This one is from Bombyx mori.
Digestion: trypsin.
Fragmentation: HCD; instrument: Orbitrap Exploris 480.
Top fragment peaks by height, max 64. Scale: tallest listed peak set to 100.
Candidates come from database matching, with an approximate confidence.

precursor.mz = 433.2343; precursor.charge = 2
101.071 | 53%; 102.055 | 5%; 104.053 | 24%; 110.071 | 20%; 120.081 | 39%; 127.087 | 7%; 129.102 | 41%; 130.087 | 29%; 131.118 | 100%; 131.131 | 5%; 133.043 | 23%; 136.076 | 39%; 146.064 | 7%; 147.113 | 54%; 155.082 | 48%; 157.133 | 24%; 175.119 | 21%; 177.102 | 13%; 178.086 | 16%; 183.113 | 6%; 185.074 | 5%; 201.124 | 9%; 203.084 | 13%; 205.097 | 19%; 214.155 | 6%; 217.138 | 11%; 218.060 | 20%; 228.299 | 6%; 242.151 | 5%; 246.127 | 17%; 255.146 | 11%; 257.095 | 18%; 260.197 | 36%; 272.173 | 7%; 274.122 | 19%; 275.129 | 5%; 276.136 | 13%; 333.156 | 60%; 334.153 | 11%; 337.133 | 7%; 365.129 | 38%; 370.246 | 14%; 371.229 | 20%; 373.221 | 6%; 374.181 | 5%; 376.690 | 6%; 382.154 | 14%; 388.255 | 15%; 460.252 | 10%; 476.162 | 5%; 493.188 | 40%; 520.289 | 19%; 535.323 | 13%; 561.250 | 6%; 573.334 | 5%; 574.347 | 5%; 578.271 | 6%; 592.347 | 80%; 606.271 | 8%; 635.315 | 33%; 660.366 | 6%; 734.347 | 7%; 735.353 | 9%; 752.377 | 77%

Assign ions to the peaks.
y1 +K (147.113); y2 +I (260.197); y3 +Q (388.255); y4 +F (535.323); y5 +G (592.347); y6 +C[Carbamidomethyl] (752.377); y6²⁺ (376.690); b2 +LC[Carbamidomethyl] (274.122); b5 +GFQ (606.271); y1-H2O (129.102); y1-NH3 (130.087); y3-H2O (370.246); y3-NH3 (371.229); y6-NH3 (735.353); a2 (246.127); int. GFQ (333.156); int. C[Carbamidomethyl]GF (365.129); int. C[Carbamidomethyl]GFQ (493.188); immonium Q (101.071); immonium F (120.081); immonium C(cam) (133.043)

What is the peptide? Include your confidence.
LC[Carbamidomethyl]GFQIK
Posterior probability: 99%

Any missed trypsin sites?
No, none.